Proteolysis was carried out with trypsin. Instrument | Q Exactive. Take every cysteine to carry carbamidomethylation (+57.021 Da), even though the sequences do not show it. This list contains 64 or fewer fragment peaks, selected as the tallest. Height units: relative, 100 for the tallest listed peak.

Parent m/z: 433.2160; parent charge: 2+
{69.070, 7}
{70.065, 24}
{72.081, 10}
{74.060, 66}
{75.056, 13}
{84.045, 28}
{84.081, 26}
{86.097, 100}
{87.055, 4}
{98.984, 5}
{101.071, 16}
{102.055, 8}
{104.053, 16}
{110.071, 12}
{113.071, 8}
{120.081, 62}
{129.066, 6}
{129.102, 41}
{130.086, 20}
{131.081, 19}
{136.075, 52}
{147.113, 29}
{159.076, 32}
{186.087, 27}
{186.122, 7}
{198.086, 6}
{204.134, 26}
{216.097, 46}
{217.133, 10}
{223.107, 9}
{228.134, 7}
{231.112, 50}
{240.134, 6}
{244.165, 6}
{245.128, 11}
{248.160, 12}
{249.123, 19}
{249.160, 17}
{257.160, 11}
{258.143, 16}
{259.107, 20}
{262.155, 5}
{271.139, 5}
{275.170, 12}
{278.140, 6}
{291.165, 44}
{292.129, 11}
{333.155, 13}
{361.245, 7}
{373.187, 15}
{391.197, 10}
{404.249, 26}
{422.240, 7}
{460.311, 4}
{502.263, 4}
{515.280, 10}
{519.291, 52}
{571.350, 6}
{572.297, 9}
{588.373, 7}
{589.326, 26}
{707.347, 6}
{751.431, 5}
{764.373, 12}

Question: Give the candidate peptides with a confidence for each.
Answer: TGGMPFQK
Assignment confidence: high
Competing matches: none in contention

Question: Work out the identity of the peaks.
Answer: imm(P) (70.065); a1 (74.060); imm(Q-NH3) (84.045); imm(K-NH3) (84.081); imm(Q) (101.071); imm(M) (104.053); imm(F) (120.081); y1-H2O (129.102); y1-NH3 (130.086); a2 (131.081); y1 (147.113); b2 (159.076); b3-H2O (198.086); b3 (216.097); y2-H2O (257.160); y2-NH3 (258.143); y2 (275.170); internal PFQ (373.187); y3 (422.240); y4-NH3 (502.263); y4 (519.291); y6 (707.347); y7 (764.373)

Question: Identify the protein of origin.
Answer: Galectin (MEDL_52989, A0A8S3UEL1), residues 86 to 93.

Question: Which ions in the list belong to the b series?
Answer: b2 and b3.

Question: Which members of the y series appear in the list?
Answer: y1, y2, y3, y4, y6 and y7.

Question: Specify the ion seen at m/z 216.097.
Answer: At m/z 216.097 the ion is b3, which denotes the first 3 residues (TGG), charge 1+.